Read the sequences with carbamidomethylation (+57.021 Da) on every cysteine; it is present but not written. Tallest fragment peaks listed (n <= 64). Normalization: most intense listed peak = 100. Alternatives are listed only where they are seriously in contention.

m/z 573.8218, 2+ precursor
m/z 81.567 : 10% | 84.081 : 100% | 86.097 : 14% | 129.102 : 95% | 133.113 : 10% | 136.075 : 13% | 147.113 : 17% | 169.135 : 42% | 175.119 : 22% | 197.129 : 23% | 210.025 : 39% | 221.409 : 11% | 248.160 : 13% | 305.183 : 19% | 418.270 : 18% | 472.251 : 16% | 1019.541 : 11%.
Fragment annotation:
mz,ion
147.113,y1 +K
248.160,y2 +T
305.183,y3 +G
418.270,y4 +L
129.102,y1-H2O
84.081,immonium K-NH3
86.097,immonium L/I
Peptide call: KEGTEIALGTK, very likely
Formula: C49H87N13O18
Precursor mass error: -0.1 ppm
Intensity explained: 59%
Species: Streptococcus pneumoniae
Observed mass: 1145.629 Da

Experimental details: Sampled organism(s): Streptococcus pneumoniae TIGR4. Protein digestion was performed with trypsin. The mass spectrometer was Q Exactive HF.